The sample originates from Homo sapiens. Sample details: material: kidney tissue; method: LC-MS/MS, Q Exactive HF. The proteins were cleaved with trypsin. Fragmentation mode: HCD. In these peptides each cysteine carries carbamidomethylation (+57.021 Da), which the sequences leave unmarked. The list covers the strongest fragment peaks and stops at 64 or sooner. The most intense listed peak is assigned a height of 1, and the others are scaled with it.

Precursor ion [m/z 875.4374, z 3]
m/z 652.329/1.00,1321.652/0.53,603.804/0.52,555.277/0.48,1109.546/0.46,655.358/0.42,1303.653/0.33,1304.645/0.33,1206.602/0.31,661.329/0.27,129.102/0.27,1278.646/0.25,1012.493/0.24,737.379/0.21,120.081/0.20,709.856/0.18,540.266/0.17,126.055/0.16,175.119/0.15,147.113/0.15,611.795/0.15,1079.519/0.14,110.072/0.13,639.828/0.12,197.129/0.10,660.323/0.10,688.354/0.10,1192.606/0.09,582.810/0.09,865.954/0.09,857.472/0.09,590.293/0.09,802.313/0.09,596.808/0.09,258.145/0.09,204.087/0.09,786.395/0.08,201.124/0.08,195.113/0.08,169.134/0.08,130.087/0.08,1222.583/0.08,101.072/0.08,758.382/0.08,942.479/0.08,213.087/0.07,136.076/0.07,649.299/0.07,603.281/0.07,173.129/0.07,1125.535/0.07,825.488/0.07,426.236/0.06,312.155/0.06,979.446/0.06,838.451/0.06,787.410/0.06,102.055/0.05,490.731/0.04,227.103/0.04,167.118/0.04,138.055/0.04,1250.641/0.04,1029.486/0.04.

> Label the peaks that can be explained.
y(1) +K = 147.11 | y(5) = 655.36 | y(6) +M = 786.40 | y(8) +PE = 1012.49 | y(9) +P = 1109.55 | y(9)^2 = 555.28 | y(10) +P = 1206.60 | y(10)^2 = 603.80 | y(11) +P = 1303.65 | y(11)^2 = 652.33 | b(2) +VP = 197.13 | b(3) +D = 312.16 | b(10) = 1079.52 | b(10)^2 = 540.27 | b(11) +I = 1192.61 | b(11)^2 = 596.81 | b(12) +E = 1321.65 | b(12)^2 = 661.33 | b(13)^2 +P = 709.86 | b(14)^2 +P = 758.38 | y(1)-H2O = 129.10 | y(1)-NH3 = 130.09 | y(2)-NH3 = 258.15 | a(2) = 169.13 | int(PP-CO) = 167.12 | int(PP) = 195.11 | int(PD) = 213.09 | int(EP) = 227.10 | int(PPPPEM) = 649.30 | immonium Q = 101.07 | immonium E = 102.06

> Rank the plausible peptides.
{"VPDRGGRPN(deam)EIEPPPPEMPPWQK": 0.99}

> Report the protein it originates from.
Protein FAM98A (FAM98A, Q8NCA5), residues 302 to 324 (not unique: other genes encoding it, 1).

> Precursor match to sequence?
That is an error of +1.9 ppm, since the calculated m/z is 875.4357.